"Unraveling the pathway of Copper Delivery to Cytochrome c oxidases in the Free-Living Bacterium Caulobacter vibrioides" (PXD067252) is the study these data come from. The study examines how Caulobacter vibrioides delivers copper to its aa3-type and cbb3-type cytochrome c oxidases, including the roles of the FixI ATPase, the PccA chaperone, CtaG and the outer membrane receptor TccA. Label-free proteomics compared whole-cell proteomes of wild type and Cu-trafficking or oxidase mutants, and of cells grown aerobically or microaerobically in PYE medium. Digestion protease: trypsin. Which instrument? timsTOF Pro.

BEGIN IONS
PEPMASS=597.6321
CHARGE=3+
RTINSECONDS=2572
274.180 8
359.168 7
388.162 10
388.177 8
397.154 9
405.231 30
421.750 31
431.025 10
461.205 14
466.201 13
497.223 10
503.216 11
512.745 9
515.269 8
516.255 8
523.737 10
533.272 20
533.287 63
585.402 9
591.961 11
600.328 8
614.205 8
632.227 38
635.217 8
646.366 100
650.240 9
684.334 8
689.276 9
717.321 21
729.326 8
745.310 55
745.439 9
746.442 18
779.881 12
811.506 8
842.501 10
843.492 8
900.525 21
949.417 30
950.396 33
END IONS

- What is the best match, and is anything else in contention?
  SYHDEIFGPVLQMVR - 99%

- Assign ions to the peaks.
  - b3, 388.162
- y3, 405.231
- y7²⁺, 421.750
- b8-H2O²⁺, 466.201
- y4-NH3, 516.255
- b9²⁺, 523.737
- y4, 533.287
- prec-NH3³⁺, 591.961
- b5, 632.227
- y5, 646.366
- a6, 717.321
- b6, 745.310
- y6, 745.439
- y7, 842.501
- b8, 949.417